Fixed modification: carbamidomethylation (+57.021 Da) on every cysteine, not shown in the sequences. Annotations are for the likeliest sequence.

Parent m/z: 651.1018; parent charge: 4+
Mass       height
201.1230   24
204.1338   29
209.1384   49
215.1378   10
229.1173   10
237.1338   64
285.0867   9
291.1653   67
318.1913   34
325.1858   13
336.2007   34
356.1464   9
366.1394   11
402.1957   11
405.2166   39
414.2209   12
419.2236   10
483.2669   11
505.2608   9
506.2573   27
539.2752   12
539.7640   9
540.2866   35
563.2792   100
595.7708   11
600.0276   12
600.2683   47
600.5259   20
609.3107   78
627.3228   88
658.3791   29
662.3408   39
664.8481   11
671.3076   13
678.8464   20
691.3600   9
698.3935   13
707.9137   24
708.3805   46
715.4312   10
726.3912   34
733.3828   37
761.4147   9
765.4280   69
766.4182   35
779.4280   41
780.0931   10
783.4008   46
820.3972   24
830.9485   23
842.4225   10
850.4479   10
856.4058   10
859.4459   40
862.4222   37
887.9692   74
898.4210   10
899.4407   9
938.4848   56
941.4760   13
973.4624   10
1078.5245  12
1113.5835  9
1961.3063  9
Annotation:
204.1338,y2 +GK
291.1653,y3 +S
419.2236,y4 +Q
506.2573,y5 +S
563.2792,y6 +G
662.3408,y7 +V
733.3828,y8 +A
862.4222,y9 +E
658.3791,y13^2
707.9137,y14^2 +V
765.4280,y15^2 +D
830.9485,y16^2 +M
887.9692,y18^2 +GG
938.4848,y19^2 +T
237.1338,b2 +HV
336.2007,b3 +V
483.2669,b4 +F
540.2866,b5 +G
627.3228,b6 +S
726.3912,b7 +V
414.2209,b8^2 +T
941.4760,b10 +GG
402.1957,y4-17
850.4479,y17-18^2
318.1913,b3-18
609.3107,b6-18
708.3805,b7-18
405.2166,b8-18^2
209.1384,a2
698.3935,a7
201.1230,int VT
Best hit: HVVFGSVTGGMDVVK[Trimethyl]AIEAVGSQSGK
Conf.: probable, 85%
Other contenders: nothing close
Chemical formula: C114H189N31O36S; Error: +5.7 ppm; Backbone bonds with an ion: 19 of 25; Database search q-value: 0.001; Source protein: Peptidyl-prolyl cis-trans isomerase (PANT1444_LOCUS21811, A0A7S0I674); Protein's organism: Phaeocystis antarctica; Stretches of unproven order: H1-V2, V14-I17, G25-K26

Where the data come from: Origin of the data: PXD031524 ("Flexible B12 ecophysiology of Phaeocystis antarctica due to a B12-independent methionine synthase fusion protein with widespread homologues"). Organism: Phaeocystis antarctica. The proteins were cleaved with trypsin. Recorded on Q Exactive.